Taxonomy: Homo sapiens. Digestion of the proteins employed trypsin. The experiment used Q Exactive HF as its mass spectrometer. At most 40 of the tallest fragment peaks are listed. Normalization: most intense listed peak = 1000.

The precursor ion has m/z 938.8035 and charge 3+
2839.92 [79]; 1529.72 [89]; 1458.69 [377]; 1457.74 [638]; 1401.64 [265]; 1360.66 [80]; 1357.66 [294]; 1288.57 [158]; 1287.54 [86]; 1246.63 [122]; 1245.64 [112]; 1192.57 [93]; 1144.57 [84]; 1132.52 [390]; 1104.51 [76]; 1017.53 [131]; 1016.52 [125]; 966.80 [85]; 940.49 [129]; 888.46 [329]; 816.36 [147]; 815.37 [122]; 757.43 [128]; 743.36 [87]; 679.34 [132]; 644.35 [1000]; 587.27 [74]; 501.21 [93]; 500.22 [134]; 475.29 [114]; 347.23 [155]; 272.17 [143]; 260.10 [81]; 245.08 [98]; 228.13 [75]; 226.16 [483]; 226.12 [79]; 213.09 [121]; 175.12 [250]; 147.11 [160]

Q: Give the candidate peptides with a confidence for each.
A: DEVDRKPEYPKPDTQQMIPFQPR 99%

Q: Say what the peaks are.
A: y1 (175.12), internal PD (213.09), internal QP (226.12), internal KP (226.16), b2 (245.08), y2 (272.17), y5 (644.35), b11^2 (679.34), b6 (743.36), y6 (757.43), y7 (888.46), y8 (1016.52), y8 M+1 (1017.53), b9 (1132.52), y10 (1245.64), b11 (1357.66), y11 (1360.66)

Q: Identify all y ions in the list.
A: y1, y2, y5, y6, y7, y8, y10 and y11.

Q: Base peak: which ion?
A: The signal at m/z 644.35 corresponds to y5, namely the last 5 residues (PFQPR), charge 1+.

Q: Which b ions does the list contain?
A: b2, b6, b9 and b11.